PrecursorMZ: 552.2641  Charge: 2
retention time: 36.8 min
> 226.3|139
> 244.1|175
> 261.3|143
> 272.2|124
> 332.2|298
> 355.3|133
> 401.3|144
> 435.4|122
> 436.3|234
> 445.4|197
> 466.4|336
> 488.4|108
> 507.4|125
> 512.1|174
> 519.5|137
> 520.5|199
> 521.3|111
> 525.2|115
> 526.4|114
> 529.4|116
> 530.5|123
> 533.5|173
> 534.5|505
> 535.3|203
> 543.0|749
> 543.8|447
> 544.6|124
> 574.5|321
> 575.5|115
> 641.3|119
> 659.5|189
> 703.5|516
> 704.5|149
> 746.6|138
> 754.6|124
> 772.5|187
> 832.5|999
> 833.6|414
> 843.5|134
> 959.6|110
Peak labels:
ion	m/z
y7+	832.5
prec-H2O++	543.0
y6+	703.5
y7+ iso1	833.6
y8++	466.4
y5+	574.5
y3+	332.2
y4+	445.4
b6+	659.5
b7+	772.5
a3+ or y2-NH3+	244.1
y6+ iso1	704.5
b4+	401.3
y2+	261.3
b8+	843.5
b3+	272.2
b5+	530.5
b6-H2O+	641.3
y5+ iso1	575.5
First choice: N[+0.9840]GVEEEIANK
ID confidence: 0.98
Mods: deamidation on N1
Precursor error: -0.5 ppm
Share of listed intensity explained: 60%
Neutral mass: 1102.514 Da
Residues whose order the peaks leave open: N1-G2, N9-K10

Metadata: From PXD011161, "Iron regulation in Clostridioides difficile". Sample organism: Clostridioides difficile 050-P50-2011. Recorded for this sample: material: cells (cytoplasmic proteome); genotype: wild type; treatment: high iron; dose: 15 µM iron; time: exponential growth phase; medium: Clostridium difficile minimal medium (CDMM). Proteolytic enzyme: trypsin. Acquisition: CID on LTQ Orbitrap Elite. The fragment scans are low resolution (about ±0.5 m/z).